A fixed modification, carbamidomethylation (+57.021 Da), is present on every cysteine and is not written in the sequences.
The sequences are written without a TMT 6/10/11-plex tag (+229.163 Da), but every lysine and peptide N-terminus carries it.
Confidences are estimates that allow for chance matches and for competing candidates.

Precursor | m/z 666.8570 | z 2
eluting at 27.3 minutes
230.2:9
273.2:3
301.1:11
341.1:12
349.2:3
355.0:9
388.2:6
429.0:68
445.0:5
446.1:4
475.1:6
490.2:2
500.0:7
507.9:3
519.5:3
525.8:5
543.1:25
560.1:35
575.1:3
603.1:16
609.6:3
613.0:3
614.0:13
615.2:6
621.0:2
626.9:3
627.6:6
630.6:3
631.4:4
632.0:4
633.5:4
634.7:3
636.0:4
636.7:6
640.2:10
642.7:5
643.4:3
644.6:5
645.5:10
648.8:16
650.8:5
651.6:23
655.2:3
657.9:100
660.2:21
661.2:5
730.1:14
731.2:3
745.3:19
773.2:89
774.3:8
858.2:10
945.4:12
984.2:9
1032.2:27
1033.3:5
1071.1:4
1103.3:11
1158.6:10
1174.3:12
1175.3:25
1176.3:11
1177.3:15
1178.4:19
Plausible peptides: {"ASSQGLPNSSR": "99%"}
Formula: C51[13C]4H94N17[15N]O20
Calculated monoisotopic mass: 1331.6996 Da
Precursor mass error: -0.1 ppm
Intensity explained: 55%
Peak identities: a(1) at 273.2, b(1) at 301.1, y(3) at 349.2, b(2) at 388.2, y(4)-18 at 445.0, b(3) at 475.1, y(5)-17 at 543.1, y(5) at 560.1, a(4) at 575.1, b(4) at 603.1, y(6)-18 at 655.2, precursor-18^2 at 657.9, b(5) at 660.2, b(5) iso1 at 661.2, y(7) at 730.1, y(7) iso1 at 731.2, a(6) at 745.3, b(6) at 773.2, b(6) iso1 at 774.3, y(8) at 858.2, y(9) at 945.4, b(8) at 984.2, y(10) at 1032.2, y(10) iso1 at 1033.3, b(10) at 1158.6

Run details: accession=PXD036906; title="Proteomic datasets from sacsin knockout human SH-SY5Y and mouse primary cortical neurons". The sample comes from Mus musculus. Proteolytic enzyme: trypsin. Ions fragmented via CID. Fragment m/z values are accurate only to about 0.5.